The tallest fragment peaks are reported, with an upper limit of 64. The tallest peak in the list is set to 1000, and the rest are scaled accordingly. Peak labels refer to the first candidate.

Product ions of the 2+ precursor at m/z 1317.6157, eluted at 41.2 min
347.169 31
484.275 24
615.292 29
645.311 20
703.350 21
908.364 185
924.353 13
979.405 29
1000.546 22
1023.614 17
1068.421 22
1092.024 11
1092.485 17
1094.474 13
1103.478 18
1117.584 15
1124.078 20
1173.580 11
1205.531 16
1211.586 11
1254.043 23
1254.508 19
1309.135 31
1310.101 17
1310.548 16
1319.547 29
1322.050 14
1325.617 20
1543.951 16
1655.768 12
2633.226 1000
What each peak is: y3 +DGR 347.17, y8 908.36, y9 +A 979.41, y10 +L 1092.49, b4 484.28
Proposed peptide: LIEQGLM[Oxidation]QADAGADILAPSDMMDGR [60%]
Neutral mass: 2633.217 Da

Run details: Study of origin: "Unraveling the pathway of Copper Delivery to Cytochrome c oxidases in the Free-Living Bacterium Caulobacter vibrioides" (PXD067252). The sample originates from Caulobacter vibrioides NA1000. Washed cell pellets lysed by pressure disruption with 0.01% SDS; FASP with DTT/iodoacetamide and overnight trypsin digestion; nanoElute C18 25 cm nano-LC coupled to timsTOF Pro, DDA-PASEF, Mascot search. The sample: strain: NA1000; material: whole cells. The protease used was trypsin. Instrument used: timsTOF Pro.